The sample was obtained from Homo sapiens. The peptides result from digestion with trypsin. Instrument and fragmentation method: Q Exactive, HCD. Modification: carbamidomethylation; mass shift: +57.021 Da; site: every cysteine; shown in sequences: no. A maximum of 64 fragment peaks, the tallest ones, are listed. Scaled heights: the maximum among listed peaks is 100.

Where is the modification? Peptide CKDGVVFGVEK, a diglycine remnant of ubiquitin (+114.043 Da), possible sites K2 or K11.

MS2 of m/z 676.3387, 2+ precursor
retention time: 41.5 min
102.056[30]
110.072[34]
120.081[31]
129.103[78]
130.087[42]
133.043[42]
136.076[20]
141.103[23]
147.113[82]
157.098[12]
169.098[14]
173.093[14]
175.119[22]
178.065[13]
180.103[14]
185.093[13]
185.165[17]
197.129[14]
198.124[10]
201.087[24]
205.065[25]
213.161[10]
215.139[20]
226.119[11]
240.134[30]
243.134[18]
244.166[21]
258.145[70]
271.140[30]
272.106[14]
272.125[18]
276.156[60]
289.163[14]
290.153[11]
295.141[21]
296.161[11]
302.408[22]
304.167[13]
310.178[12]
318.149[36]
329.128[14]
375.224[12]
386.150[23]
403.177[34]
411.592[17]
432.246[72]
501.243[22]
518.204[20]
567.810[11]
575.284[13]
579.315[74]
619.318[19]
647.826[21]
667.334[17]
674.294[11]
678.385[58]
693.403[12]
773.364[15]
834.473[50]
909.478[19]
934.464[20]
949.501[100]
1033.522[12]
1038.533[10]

The modified residue is K2: CK[GG]DGVVFGVEK. With the modification on K2 there is a fit to y1 at 147.113, y5 at 579.315 and y9 at 949.501; with it on K11 there is not.

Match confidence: very high, 99%
Assigned peaks:
Imm-E 102.056
Imm-F 120.081
y1-H2O 129.103
y1-NH3 130.087
a1 133.043
y1 147.113
int(GV) 157.098
y2-H2O 258.145
int(DGV) 272.125
y2 276.156
int(VFG) 304.167
y3 375.224
b2-NH3 386.150
b2 403.177
y4 432.246
b3 518.204
y5 579.315
parent-H2O²⁺ 667.334
b5 674.294
y6 678.385
b6 773.364
y8 834.473
y9 949.501